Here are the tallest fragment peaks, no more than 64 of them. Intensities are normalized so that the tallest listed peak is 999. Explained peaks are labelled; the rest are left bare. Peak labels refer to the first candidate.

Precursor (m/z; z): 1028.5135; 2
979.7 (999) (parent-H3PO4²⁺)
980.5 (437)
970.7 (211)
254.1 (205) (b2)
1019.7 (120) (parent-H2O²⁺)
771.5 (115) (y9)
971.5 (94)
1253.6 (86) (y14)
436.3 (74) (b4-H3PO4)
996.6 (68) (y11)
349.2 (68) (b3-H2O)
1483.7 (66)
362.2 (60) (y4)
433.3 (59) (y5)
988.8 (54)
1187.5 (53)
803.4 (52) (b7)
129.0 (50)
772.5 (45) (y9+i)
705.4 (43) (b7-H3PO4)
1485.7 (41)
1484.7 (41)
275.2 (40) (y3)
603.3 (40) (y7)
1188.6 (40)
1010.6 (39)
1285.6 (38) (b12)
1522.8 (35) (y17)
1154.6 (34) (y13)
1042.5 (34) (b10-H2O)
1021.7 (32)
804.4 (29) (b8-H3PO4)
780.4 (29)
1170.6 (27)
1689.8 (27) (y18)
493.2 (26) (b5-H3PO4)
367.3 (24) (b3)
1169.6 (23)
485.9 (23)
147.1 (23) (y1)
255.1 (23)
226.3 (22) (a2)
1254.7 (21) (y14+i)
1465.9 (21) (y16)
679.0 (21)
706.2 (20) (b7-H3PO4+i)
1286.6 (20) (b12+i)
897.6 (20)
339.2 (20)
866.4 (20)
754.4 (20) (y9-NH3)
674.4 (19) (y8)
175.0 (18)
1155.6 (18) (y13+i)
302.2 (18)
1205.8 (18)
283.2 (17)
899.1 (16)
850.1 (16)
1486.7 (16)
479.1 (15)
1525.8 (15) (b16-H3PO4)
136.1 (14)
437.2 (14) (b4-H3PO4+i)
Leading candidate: RPLS[Phospho]GPDVGTPQPAGLASGAK - 98%
Mass error: -1.3 ppm | Intensity explained: 63% | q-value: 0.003 | Protein match: Serine/threonine-protein kinase PAK 4 (PAK4, O96013) | Residues: 178-198 | Neutral mass: 2055.012 Da | Order not shown by the fragments: R1-P2, P6-D7, G9-T10, P11-Q12, G15-L16, G19-A20

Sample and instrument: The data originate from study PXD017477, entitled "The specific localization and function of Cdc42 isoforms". organism=Homo sapiens. Conditions of this sample: strain: HEK; material: cell lysate; extract: GFP-Trap immunoprecipitation, on-bead trypsin/LysC digest; time: 2 days after transfection. Protease used: trypsin. Precursors were fragmented using HCD; instrument: Orbitrap Fusion. Fragment m/z values are accurate only to about 0.5.